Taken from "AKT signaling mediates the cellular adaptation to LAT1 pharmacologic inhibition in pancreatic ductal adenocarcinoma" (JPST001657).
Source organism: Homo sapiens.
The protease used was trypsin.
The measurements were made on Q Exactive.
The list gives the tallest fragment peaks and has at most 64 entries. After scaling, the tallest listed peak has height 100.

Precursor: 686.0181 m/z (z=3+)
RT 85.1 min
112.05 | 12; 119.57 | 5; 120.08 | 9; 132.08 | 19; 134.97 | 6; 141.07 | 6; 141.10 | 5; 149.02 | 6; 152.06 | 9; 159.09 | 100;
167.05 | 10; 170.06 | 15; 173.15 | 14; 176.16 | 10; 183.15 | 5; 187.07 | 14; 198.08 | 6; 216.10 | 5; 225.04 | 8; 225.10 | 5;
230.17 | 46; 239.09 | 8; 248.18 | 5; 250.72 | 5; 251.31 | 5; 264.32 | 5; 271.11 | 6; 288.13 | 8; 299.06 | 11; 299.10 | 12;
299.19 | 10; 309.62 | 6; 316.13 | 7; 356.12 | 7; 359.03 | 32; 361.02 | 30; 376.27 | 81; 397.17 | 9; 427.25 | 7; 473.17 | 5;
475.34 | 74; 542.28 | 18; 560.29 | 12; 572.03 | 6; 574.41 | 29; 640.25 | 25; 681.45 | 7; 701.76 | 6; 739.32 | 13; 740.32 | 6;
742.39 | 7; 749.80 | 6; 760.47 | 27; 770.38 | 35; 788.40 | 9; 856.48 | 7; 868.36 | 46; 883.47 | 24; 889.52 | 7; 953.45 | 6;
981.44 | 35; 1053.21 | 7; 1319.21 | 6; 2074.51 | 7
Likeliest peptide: [TMT6plex]-S[Phospho]QDVELWEGEVVK[TMT6plex]
Estimated confidence: 99%
Mods: a TMT 6/10/11-plex tag on the N-terminus, phosphorylation on S1 and a TMT 6/10/11-plex tag on K13
Calculated mass: 2055.0331 Da
Bond coverage: 10 of 12
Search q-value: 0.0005
Protein: LIM domain and actin-binding protein 1 (LIMA1, Q9UHB6)
Position in protein: 726-738
Species: Homo sapiens
Neutral mass: 2055.032 Da
Residues the ladder does not order: Q2-D3, G9-E10
Interpreted peaks:
112.05 | 12 unknown; 119.57 | 5 unknown; 120.08 | 9 unknown; 132.08 | 19 unknown; 134.97 | 6 unknown; 141.07 | 6 unknown; 141.10 | 5 unknown; 149.02 | 6 unknown; 152.06 | 9 unknown; 159.09 | 100 immonium W;
167.05 | 10 unknown; 170.06 | 15 unknown; 173.15 | 14 unknown; 176.16 | 10 unknown; 183.15 | 5 unknown; 187.07 | 14 internal EG; 198.08 | 6 unknown; 216.10 | 5 unknown; 225.04 | 8 unknown; 225.10 | 5 unknown;
230.17 | 46 whole tag; 239.09 | 8 unknown; 248.18 | 5 unknown; 250.72 | 5 unknown; 251.31 | 5 unknown; 264.32 | 5 unknown; 271.11 | 6 unknown; 288.13 | 8 internal WE-28; 299.06 | 11 unknown; 299.10 | 12 unknown;
299.19 | 10 unknown; 309.62 | 6 unknown; 316.13 | 7 internal WE; 356.12 | 7 unknown; 359.03 | 32 unknown; 361.02 | 30 unknown; 376.27 | 81 y1; 397.17 | 9 b1; 427.25 | 7 b2-98; 473.17 | 5 unknown;
475.34 | 74 y2; 542.28 | 18 b3-98; 560.29 | 12 unknown; 572.03 | 6 unknown; 574.41 | 29 y3; 640.25 | 25 b3; 681.45 | 7 unknown; 701.76 | 6 unknown; 739.32 | 13 b4; 740.32 | 6 unknown;
742.39 | 7 unknown; 749.80 | 6 unknown; 760.47 | 27 y5; 770.38 | 35 b5-98; 788.40 | 9 unknown; 856.48 | 7 unknown; 868.36 | 46 b5; 883.47 | 24 b6-98; 889.52 | 7 y6; 953.45 | 6 a6;
981.44 | 35 b6; 1053.21 | 7 unknown; 1319.21 | 6 unknown; 2074.51 | 7 unknown